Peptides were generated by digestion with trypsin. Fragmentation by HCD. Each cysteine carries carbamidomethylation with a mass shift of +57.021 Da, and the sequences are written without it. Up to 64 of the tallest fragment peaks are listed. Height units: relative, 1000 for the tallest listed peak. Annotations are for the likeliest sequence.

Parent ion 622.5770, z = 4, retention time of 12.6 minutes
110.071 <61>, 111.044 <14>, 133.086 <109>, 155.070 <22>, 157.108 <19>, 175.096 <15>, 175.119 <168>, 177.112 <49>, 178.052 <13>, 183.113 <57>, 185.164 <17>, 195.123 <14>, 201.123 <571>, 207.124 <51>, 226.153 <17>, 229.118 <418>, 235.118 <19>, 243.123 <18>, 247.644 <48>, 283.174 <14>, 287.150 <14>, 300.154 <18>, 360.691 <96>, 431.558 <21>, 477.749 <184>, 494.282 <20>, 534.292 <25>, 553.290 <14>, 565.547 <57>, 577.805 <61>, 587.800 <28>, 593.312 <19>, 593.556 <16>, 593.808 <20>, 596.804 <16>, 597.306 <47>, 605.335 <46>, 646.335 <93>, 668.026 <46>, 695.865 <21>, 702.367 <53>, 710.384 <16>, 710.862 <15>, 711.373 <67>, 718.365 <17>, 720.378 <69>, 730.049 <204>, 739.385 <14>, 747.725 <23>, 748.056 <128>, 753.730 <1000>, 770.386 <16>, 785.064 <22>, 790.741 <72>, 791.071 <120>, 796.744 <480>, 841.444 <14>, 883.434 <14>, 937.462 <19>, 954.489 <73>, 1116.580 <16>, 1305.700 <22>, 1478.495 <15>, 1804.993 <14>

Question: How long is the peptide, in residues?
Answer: The peptide has 21 residues.

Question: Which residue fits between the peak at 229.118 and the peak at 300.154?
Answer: Gap 71.036: alanine (A), residue mass 71.037.

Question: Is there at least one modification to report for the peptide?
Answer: Modifications to report: none.

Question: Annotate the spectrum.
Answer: 175.119 y1 +R | 494.282 y3 +YR | 247.644 y3++ | 720.378 y5 +PE | 360.691 y5++ | 954.489 y7 +PH | 477.749 y7++ | 534.292 y8++ +I | 577.805 y9++ +S | 646.335 y10++ +H | 695.865 y11++ +V | 668.026 y16+++ | 730.049 y18+++ +GE | 753.730 y19+++ +A | 565.547 y19++++ | 796.744 y20+++ +E | 229.118 b2 +VE | 300.154 b3 +A | 710.862 b13++ | 157.108 y1-H2O | 702.367 y5-H2O | 937.462 y7-NH3 | 201.123 a2 | 207.124 PH-CO internal | 235.118 PH internal | 110.071 imm H

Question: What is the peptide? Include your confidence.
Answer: {"VEAGEQVREVVHSIPHPEYRR": "secure, 99%"}